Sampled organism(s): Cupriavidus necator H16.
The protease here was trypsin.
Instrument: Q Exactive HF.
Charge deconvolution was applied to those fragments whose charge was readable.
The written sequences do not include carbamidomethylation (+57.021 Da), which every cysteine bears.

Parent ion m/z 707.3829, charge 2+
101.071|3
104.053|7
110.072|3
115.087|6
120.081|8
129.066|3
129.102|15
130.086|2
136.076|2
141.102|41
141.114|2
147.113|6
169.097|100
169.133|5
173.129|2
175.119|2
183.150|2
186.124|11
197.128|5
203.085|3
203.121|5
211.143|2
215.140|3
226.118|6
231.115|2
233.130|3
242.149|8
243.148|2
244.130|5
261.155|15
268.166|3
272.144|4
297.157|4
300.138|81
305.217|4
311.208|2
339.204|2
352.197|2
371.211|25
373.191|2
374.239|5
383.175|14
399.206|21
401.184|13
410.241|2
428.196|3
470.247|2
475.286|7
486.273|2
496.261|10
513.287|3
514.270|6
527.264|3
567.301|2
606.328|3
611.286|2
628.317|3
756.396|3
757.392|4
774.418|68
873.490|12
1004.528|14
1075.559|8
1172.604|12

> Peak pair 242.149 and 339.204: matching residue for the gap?
The observed gap, 97.055, agrees with the residue mass of proline (P), 97.053.

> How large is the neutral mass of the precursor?
Computed: 1412.751 Da. Method: (m/z − 1.00728) × 2.

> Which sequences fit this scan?
AGLPAMVPAMTINK
How sure: 99%
Competing matches: none

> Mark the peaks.
a2 = 101.071, imm. M = 104.053, b2 = 129.066, y1-H2O = 129.102, y1-NH3 = 130.086, y1 = 147.113, b3 = 242.149, y2-NH3 = 244.130, y2 = 261.155, internal GLP = 268.166, internal PAM = 300.138, a4 = 311.208, b4 = 339.204, y3 = 374.239, internal PAMV = 399.206, internal PAMT = 401.184, b5 = 410.241, y4 = 475.286, internal PAMVP = 496.261, internal PAMTI = 514.270, y5 = 606.328, y7-H2O = 756.396, y7-NH3 = 757.392, y7 = 774.418, y8 = 873.490, y9 = 1004.528, y10 = 1075.559, y11 = 1172.604